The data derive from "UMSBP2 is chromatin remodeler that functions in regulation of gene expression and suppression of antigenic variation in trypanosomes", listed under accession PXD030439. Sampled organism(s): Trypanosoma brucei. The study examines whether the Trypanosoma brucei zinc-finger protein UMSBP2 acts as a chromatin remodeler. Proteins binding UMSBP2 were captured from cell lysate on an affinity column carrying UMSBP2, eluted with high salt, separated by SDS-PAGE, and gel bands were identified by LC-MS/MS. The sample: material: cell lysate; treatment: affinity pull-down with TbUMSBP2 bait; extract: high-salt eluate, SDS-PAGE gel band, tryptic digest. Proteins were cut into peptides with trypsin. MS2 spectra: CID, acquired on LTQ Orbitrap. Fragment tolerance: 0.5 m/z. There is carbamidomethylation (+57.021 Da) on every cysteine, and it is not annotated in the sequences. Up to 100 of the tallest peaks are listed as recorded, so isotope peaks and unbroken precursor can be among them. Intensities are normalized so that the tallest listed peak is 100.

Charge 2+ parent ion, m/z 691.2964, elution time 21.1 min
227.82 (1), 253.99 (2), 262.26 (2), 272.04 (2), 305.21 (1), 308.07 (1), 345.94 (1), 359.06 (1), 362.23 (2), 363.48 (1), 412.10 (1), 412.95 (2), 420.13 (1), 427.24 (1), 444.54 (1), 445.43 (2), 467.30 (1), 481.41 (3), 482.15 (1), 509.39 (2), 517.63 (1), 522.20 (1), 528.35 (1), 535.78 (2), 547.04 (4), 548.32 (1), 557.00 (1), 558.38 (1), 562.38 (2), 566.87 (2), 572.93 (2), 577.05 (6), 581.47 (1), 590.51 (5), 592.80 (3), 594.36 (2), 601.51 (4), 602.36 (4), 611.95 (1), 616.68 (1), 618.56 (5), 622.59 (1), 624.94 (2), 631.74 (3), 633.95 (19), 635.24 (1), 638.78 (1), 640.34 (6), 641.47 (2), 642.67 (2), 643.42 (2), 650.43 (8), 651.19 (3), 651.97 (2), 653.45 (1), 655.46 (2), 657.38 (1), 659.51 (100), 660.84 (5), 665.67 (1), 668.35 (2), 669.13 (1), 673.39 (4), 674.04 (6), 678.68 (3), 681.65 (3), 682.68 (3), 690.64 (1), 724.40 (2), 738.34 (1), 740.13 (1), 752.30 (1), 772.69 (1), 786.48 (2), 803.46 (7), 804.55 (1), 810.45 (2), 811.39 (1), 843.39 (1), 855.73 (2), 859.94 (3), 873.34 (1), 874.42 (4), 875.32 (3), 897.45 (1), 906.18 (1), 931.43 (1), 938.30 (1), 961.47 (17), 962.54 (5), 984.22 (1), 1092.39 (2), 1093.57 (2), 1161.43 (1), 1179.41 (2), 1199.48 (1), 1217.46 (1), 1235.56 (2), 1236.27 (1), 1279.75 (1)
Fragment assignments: {"272.04": "b3-H2O", "481.41": "y8²⁺", "509.39": "y4", "547.04": "y9²⁺", "590.51": "y10²⁺", "633.95": "y11²⁺", "640.34": "y5", "641.47": "y5 13C", "786.48": "y6-NH3", "803.46": "y6", "804.55": "y6 13C", "874.42": "y7", "875.32": "y7 13C", "961.47": "y8", "962.54": "y8 13C"}
Rank 1: DSSMSAYMM[Oxidation]SKK
Match probability: 85%
Could also be: DSSMSAYM[Oxidation]MSKK, probability 15%
Elemental formula: C55H92N14O21S3
Calculated mass: 1380.5724 Da
Organism: Trypanosoma brucei
Observed mass: 1380.578 Da